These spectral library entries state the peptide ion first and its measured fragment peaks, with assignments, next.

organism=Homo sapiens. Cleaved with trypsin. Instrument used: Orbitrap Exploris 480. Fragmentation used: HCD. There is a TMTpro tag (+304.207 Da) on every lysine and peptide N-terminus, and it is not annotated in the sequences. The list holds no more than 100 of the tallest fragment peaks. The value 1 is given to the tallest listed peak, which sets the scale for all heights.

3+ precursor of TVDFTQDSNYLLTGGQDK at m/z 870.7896
110.0714:0.30
112.0871:0.09
115.0869:0.11
116.0708:0.10
119.0495:0.09
120.0809:0.97 <immonium F>
136.0758:0.98 <immonium Y>
141.1024:0.07
143.0818:0.06
155.0817:0.11
157.0614:0.07
158.0927:0.07
159.0766:0.09
167.0819:0.07
169.1340:0.10
171.1130:0.06
173.1498:0.08
174.0583:0.09
175.1190:0.55
184.0716:0.08
185.0560:0.07
185.0922:0.20
199.1076:0.20
202.0826:0.09
211.1444:0.07
213.0871:0.09
215.1394:0.07
216.0978:0.10 <int TGG>
226.1189:0.07
226.6648:0.07
227.1029:0.16
229.1190:0.09
230.1138:0.15
230.1610:0.08
230.1702:0.54
232.1769:0.09
233.1804:0.30
235.1082:0.08
240.0979:0.12
244.0925:0.21
249.1599:0.07
250.1186:0.09
256.1294:0.09
258.1082:0.07
304.1624:0.07
305.2148:0.55 <tag ion>
323.2256:0.15
328.1147:0.08
355.1978:0.10
356.1461:0.09
376.2897:0.07
388.2883:0.42
404.2833:0.18
406.2617:0.16 <b1>
418.2987:0.15
425.7342:0.11
434.7407:0.12
436.2551:0.08
442.2737:0.08
451.3199:1.00 <y1>
452.2830:0.07
461.3057:0.07
505.2734:0.10
505.3319:0.21 <b2>
508.7781:0.11
522.3578:0.17
547.7769:0.08
556.2844:0.07
562.3514:0.07
566.3461:0.24 <y2>
580.3625:0.10
620.3565:0.55 <b3>
668.3942:0.10
738.3523:0.35
739.4268:0.08 <a4>
751.4284:0.14 <y4>
756.8700:0.07
767.4249:0.57 <b4>
773.4106:0.06
785.4357:0.08
792.3906:0.07
808.4487:0.31 <y5>
850.4597:0.13 <b5-18>
864.3900:0.07
868.4733:0.41 <b5>
896.5065:0.12
897.5087:0.16
909.4949:0.26 <y6>
913.9331:0.13
949.4523:0.13
996.5280:0.14 <b6>
1022.5770:0.19 <y7>
1071.4841:0.06
1111.5609:0.14 <b7>
1135.6610:0.08 <y8>
1312.6373:0.15 <b9>
1382.6274:0.09
2386.2817:0.06
2466.7520:0.06
2468.8789:0.07
Conf.: 0.99

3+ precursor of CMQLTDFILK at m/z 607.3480
110.0715:0.04
113.5390:0.02
120.0809:1.00 <immonium F>
136.0761:0.06
137.0091:0.02
137.8233:0.02
157.1337:0.10
158.0930:0.02
159.0919:0.06
175.1186:0.07
185.1291:0.02
197.1288:0.06
199.0718:0.03 <int TD-18>
213.1597:0.02
217.0821:0.04 <int TD>
225.1230:0.02
226.0825:0.02
226.6626:0.03
229.1185:0.03
230.1705:0.13
232.1770:0.02
233.1651:0.04
233.1808:0.06
235.1082:0.06 <int DF-28>
244.0934:0.05
248.1937:0.02
251.7987:0.02
256.1384:0.07
259.1803:0.02
263.1028:0.03 <int DF>
265.7842:0.02
273.2738:0.02
287.7566:0.02
294.3441:0.02
298.1759:0.02
305.2146:0.12 <tag ion>
308.1600:0.02
312.1557:0.06
318.1807:0.02
334.1661:0.05
339.1672:0.02
357.1498:0.02
361.1985:0.04
364.1494:0.02 <int TDF>
365.8949:0.02
368.1979:0.03
379.2256:0.02
388.2878:0.04
404.2831:0.08
408.2245:0.15 <b1>
418.2987:0.07
432.2266:0.03
436.2529:0.02
450.3164:0.03
451.3201:0.62 <y1>
461.3045:0.04
465.8813:0.02
472.2294:0.02
489.2575:0.05
499.1267:0.02
511.2702:0.04 <a2>
517.3672:0.08
519.3467:0.02
538.2620:0.03
539.2643:0.38 <b2>
540.4507:0.02
555.2552:0.02
556.2565:0.03
556.2894:0.13
563.4000:0.03
564.4038:0.62 <y2>
639.3291:0.07 <a3>
666.3220:0.02
667.3228:0.73 <b3>
675.3364:0.05
677.4884:0.13 <y3>
683.4412:0.02
701.4534:0.04
752.4106:0.03 <a4>
757.7708:0.02
780.4067:0.12 <b4>
788.4206:0.05
814.5339:0.03
841.0634:0.02
881.4545:0.03 <b5>
903.4482:0.06
978.4762:0.02 <b6-18>
979.4581:0.02 <b6-17>
995.4789:0.03
996.4815:0.34 <b6>
1031.5063:0.05
1115.5731:0.02
1143.5503:0.03 <b7>
1811.3387:0.02
Conf.: 0.99

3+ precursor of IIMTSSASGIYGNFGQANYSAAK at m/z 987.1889
120.0809:0.37 <immonium F>
136.0758:0.73 <immonium Y>
143.1182:0.06
169.0608:0.06
172.0719:0.10 <int GN>
175.1192:0.07
186.0875:0.27 <int GQ>
198.0875:0.05
200.1032:0.07 <int QA>
212.1031:0.06
221.0922:0.10 <int YG>
226.6675:0.05
230.1704:0.30
233.1807:0.13
234.1240:0.05 <int NF-28>
240.0983:0.11
245.0924:0.08
250.1188:0.07
257.1243:0.08 <int GQA>
262.1192:0.11 <int NF>
274.1193:0.05
285.1196:0.07
296.1363:0.05
297.1198:0.06
304.1297:0.09
305.2147:0.35 <tag ion>
319.1408:0.12 <int GNF>
331.1400:0.08
331.7168:0.06
333.1565:0.08 <int FGQ>
334.1764:0.06 <int GIY>
335.1353:0.16 <int YGN>
349.1511:0.06 <int ANY>
354.1414:0.08
359.1354:0.15
373.2342:0.05
382.2387:0.18
388.2884:0.13
390.3034:0.30 <a1>
407.7448:0.08
416.7501:0.14
418.2984:0.90 <b1>
442.2549:0.06
450.3185:0.06
451.2613:0.18
451.3197:0.95 <y1>
454.2090:0.05
460.2657:0.14
482.2033:0.10 <int YGNF>
486.7790:0.05
487.2782:0.05
495.7840:0.14
503.3879:0.06 <a2>
522.3568:0.75 <y2>
531.3821:0.84 <b2>
531.4130:0.06
539.8030:0.05
548.3055:0.06
549.8008:0.05
558.8035:0.05
567.8114:0.12
593.3939:0.60 <y3>
634.4241:0.07 <a3>
662.4229:1.00 <b3>
667.2830:0.05
679.4235:0.06
680.4255:0.93 <y4>
719.4448:0.05
745.4587:0.07 <b4-18>
763.4707:0.36 <b4>
832.4935:0.12 <b5-18>
843.4921:0.32 <y5>
850.5020:0.23 <b5>
874.4623:0.08
919.5233:0.25 <b6-18>
937.5347:0.25 <b6>
940.5081:0.08 <y6-17>
957.5309:0.25 <y6>
990.5560:0.18 <b7-18>
1008.5709:0.16 <b7>
1009.5729:0.19 <b7 iso1>
1028.5667:0.23 <y7>
1067.6097:0.06 <a8>
1095.6035:0.20 <b8>
1134.6147:0.23 <b9-18>
1152.6267:0.46 <b9>
1196.6295:0.05 <y9-17>
1213.6552:0.13 <y9>
1237.7183:0.07 <a10>
1238.7161:0.09 <a10 iso1>
1265.7092:0.28 <b10>
1428.7748:0.08 <b11>
1430.7870:0.09
1486.8105:0.06
2115.9893:0.05
2386.7258:0.06
2387.0261:0.08
2469.1599:0.06
2490.8774:0.04
2913.6489:0.06
Conf.: 0.99